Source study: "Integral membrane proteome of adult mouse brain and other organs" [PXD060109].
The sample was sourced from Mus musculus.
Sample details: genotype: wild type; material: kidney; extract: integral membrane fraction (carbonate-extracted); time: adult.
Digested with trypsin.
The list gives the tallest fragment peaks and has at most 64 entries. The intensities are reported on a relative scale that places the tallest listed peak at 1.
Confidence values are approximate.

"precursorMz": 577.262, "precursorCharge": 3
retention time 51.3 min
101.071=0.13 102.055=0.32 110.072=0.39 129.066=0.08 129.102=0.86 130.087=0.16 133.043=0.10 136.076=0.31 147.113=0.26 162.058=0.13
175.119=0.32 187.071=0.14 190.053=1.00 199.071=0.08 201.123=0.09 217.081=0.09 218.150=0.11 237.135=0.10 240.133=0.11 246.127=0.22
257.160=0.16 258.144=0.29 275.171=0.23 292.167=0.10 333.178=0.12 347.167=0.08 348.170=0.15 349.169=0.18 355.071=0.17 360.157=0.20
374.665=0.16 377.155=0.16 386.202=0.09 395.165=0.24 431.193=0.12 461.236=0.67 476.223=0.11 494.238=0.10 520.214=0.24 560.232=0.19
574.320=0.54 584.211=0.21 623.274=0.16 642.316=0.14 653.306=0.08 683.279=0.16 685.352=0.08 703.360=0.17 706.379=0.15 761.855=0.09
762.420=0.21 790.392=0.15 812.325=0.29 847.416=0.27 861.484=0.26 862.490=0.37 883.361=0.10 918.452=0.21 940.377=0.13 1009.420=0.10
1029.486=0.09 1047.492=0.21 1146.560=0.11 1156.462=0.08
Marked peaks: 147.113: y1, 275.171: y2, 461.236: y4, 574.320: y5, 703.360: y6, 790.392: y7, 847.416: y8, 918.452: y9, 1047.492: y10, 1146.560: y11, 642.316: y12 2+, 190.053: b1, 584.211: b4, 683.279: b5, 812.325: b6, 883.361: b7, 940.377: b8, 1156.462: b10, 129.102: y1-H2O, 130.087: y1-NH3, 257.160: y2-H2O, 258.144: y2-NH3, 386.202: y3-H2O, 685.352: y6-H2O, 1029.486: y10-H2O, 761.855: y14-H2O 2+, 520.214: b4-CH4SO, 162.058: a1, 129.066: internal-AG, 187.071: internal-GE, 199.071: internal-SE-H2O, 217.081: internal-SE, 237.135: internal-HV, 377.155: internal-EQH-H2O, 395.165: internal-EQH, 494.238: internal-EQHV, 101.071: immonium Q, 102.055: immonium E, 110.072: immonium H
Assignment: [Acetyl]-M[Oxidation]EQHVEAGSELGEQK
How sure: 0.99
Mods: acetylation on the N-terminus and oxidation on M1 | Intensity explained: 68% | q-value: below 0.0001 | Precursor neutral mass: 1728.764 Da | Residues whose order the peaks leave open: E2-Q3, G12-E13